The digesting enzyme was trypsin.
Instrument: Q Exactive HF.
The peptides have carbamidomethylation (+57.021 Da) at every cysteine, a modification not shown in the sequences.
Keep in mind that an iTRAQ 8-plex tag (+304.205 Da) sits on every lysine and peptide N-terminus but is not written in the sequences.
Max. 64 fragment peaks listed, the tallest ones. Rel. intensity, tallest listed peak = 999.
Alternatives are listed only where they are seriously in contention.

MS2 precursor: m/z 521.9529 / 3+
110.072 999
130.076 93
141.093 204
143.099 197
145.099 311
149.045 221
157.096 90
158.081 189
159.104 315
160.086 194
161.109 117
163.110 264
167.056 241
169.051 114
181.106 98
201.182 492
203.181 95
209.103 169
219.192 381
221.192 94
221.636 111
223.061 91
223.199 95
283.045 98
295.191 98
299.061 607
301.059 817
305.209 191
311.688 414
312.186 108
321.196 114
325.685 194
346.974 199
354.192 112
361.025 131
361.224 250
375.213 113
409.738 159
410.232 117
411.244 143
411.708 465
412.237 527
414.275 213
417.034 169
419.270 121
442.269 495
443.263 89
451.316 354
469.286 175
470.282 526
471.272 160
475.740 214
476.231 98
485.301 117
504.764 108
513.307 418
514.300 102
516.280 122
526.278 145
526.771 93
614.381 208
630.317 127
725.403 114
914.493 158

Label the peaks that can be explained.
451.316 y1 +K, 614.381 y2 +Y, 914.493 y5 +GDQ, 526.278 y6^2 +H, 442.269 b1 +H, 221.636 b1^2, 513.307 b2 +A, 325.685 b3^2 +H, 354.192 b4^2 +G, 411.708 b5^2 +D, 475.740 b6^2 +Q, 725.403 y3-NH3, 414.275 a1, 516.280 prec-NH3^3, 110.072 imm(H), 305.209 cleaved tag

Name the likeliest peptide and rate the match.
HAHGDQYK
Estimated probability: 99%

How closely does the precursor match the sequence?
Expected m/z 521.9544; deviation -3.0 ppm.

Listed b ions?
b1, b2, b3, b4, b5 and b6.